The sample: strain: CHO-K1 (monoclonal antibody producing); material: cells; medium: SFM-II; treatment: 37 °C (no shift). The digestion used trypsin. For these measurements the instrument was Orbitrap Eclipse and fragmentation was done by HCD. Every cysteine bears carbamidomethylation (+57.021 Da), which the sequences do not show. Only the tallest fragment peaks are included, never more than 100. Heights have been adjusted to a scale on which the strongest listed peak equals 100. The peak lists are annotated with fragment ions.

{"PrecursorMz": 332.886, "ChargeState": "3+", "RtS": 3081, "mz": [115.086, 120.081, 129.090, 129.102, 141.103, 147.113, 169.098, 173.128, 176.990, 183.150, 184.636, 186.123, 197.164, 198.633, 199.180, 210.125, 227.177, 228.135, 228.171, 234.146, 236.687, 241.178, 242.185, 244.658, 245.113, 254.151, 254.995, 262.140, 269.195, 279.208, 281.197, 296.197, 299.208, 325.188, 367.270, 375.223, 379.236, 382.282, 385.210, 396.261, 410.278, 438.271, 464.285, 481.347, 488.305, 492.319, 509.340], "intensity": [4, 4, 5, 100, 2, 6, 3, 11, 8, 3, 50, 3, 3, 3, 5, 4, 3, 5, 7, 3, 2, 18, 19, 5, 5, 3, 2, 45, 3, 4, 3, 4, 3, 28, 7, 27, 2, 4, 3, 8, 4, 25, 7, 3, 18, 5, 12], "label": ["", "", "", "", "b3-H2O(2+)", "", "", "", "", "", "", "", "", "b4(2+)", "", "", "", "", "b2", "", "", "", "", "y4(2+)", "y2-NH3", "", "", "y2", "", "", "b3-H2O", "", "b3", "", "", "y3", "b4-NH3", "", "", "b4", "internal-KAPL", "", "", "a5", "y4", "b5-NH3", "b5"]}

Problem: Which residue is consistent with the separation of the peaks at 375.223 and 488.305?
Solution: The separation is 113.082, consistent with leucine or isoleucine (L/I) at residue mass 113.084.

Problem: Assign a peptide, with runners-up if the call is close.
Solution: VKAPLLLKD
Estimated probability: 99%
Other candidates: -

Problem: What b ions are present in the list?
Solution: b2, b3, b4 and b5.

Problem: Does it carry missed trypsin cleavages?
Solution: Missed cleavages: 2; C-terminal to K2 and K8.

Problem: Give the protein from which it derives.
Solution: protein deglycase (Park7, G3IEU2), residues 181 to 189.